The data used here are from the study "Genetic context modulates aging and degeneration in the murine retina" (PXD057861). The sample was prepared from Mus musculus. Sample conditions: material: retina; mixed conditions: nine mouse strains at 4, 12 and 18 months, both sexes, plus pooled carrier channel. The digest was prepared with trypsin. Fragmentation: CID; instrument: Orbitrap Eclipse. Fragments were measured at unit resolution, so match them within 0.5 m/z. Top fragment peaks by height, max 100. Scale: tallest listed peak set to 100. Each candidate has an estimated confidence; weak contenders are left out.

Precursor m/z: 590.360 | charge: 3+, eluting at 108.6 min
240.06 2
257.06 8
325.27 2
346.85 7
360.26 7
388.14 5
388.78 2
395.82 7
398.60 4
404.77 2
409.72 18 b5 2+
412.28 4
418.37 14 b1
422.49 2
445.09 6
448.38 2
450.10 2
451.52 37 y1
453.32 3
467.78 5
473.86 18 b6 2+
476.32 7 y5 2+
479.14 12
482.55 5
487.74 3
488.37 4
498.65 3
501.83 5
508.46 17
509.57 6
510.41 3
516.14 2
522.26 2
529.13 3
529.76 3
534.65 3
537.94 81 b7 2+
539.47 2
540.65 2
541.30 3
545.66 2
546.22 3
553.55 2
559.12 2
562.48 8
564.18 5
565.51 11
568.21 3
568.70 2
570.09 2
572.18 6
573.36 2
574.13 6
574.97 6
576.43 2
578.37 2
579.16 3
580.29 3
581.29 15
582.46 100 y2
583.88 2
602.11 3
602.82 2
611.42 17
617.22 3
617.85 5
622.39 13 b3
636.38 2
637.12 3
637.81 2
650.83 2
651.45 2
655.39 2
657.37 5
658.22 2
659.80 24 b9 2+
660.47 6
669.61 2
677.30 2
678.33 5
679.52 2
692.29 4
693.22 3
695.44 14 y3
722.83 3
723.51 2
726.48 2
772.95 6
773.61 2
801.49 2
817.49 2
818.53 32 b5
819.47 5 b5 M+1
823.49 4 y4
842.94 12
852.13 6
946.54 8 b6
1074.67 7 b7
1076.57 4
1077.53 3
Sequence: [+304.2071]-IFGPVQQIMK[+304.2071] (99%)
Modified residues: a TMTpro tag on the N-terminus and a TMTpro tag on K10 | Theoretical neutral mass: 1768.0566 Da | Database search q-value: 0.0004 | Specificity: one end was not made by the enzyme